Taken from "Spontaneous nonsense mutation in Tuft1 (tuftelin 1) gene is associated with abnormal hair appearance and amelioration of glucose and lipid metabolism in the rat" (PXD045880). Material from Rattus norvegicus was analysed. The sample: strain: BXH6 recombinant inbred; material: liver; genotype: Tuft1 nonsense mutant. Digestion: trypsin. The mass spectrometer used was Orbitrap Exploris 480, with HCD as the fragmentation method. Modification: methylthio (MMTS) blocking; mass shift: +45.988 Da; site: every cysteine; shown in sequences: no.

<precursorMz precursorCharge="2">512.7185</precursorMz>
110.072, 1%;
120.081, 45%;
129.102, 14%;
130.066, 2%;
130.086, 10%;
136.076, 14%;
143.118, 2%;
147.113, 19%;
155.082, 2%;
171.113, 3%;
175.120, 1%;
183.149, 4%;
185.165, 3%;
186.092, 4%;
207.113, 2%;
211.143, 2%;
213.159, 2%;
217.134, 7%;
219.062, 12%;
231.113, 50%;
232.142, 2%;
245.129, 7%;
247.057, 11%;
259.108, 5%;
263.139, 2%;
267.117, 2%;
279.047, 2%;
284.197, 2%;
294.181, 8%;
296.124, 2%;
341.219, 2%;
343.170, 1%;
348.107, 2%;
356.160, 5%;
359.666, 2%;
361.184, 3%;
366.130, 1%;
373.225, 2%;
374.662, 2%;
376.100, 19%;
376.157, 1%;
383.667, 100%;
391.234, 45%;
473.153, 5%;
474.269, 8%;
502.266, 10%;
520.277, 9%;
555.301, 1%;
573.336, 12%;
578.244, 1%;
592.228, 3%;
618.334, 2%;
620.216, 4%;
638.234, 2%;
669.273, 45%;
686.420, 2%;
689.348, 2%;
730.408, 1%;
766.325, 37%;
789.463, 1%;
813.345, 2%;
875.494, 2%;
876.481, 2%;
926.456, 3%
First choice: (pyro)-QFPCEPFK - 0.99
Formula: C48H65N9O12S2
Calculated mass: 1023.4194 Da
Share of listed intensity explained: 81%
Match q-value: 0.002
Protein match: Aspartate--tRNA ligase, cytoplasmic (Dars1, P15178)
Protein positions: 331-338
Protein's organism: Rattus norvegicus
Peak identities: [(120.081, "imm F"), (129.102, "y1-H2O"), (130.086, "y1-NH3"), (147.113, "y1"), (217.134, "int(FP-CO)"), (219.062, "int(PC-CO)"), (231.113, "a2"), (245.129, "int(FP)"), (247.057, "int(PC)"), (259.108, "b2"), (279.047, "int(CE)"), (294.181, "y2"), (356.160, "b3"), (373.225, "y3-H2O"), (374.662, "y6-H2O++"), (376.100, "int(PCE)"), (383.667, "y6++"), (391.234, "y3"), (473.153, "int(PCEP)"), (502.266, "y4-H2O"), (520.277, "y4"), (620.216, "int(PCEPF)"), (669.273, "y5"), (766.325, "y6")]